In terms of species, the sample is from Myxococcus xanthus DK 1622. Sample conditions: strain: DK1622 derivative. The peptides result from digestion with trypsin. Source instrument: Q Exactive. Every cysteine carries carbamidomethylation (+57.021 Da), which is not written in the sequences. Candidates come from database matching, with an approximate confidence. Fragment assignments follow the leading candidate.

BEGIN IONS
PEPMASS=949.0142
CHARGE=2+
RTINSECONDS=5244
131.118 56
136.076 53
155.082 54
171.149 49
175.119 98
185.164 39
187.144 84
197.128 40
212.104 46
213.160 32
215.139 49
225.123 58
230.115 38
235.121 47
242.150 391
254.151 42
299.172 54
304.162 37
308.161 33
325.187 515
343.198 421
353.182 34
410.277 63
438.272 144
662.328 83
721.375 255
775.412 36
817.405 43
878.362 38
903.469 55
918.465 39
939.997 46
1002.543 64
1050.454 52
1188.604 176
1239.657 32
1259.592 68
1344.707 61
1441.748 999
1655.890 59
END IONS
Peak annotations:
m/z 175.12: y1 +R
m/z 304.16: y2 +E
m/z 662.33: y6
m/z 775.41: y7 +L
m/z 903.47: y8 +Q
m/z 1002.54: y9 +V
m/z 1188.60: y11 +GE
m/z 1441.75: y14 +PGV
m/z 721.38: y14++
m/z 1655.89: y16 +TI
m/z 242.15: b2 +LQ
m/z 343.20: b3 +T
m/z 225.12: b2-NH3
m/z 325.19: b3-H2O
m/z 438.27: b4-H2O
m/z 155.08: int(PG)
m/z 187.14: int(TI-CO)
m/z 197.13: int(TI-H2O)
m/z 212.10: int(QT-H2O)
m/z 215.14: int(TI)
m/z 230.12: int(QT)
m/z 254.15: int(PGV)
m/z 299.17: int(QLG)
Potential peptides:
1. LQTIPGVGEVQLGGMLER	0.99
Elemental formula: C82H141N23O26S; Calculated monoisotopic mass: 1896.0139 Da; Intensity explained: 83%; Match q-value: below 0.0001; Protein match: Efflux transporter, AcrB/AcrD/AcrF family, inner membrane component (MXAN_3903, Q1D5J0); Location: 164-181; Residues whose order the peaks leave open: L1-Q2, P5-V7, G8-E9, G13-L16